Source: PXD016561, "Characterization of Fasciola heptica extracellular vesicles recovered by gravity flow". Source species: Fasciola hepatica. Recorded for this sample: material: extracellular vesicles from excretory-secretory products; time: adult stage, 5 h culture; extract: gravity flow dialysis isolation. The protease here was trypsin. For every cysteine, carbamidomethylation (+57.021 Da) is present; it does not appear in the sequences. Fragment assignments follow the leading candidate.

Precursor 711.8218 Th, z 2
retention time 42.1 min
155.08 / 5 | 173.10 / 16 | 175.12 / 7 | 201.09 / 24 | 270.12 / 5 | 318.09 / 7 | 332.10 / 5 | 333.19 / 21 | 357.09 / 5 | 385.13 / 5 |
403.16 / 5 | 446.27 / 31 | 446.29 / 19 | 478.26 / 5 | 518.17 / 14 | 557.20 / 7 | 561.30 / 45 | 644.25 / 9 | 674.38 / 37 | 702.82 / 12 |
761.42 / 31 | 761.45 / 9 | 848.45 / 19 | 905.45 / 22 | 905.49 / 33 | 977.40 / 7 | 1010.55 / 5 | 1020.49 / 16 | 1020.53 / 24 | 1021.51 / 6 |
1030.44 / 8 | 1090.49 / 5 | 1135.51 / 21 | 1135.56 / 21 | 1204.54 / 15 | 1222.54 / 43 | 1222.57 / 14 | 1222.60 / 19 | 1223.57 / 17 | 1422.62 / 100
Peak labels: 173.10 = a2; 175.12 = y1; 201.09 = b2; 318.09 = internal SDD; 333.19 = y3; 385.13 = b4-H2O; 446.27 = y4; 518.17 = b5; 561.30 = y5; 674.38 = y6; 702.82 = parent-H2O++; 761.42 = y7; 848.45 = y8; 905.45 = y9; 1020.49 = y10; 1135.51 = y11; 1204.54 = y12-H2O; 1222.57 = y12; 1223.57 = y12 isotope
Sequence: AESDDGSSIDLGTR (firm)
Elemental formula: C55H91N17O27
Error: +1.4 ppm
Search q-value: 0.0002
Neutral mass: 1421.629 Da
Residues whose order the peaks leave open: A1-E2, G12-T13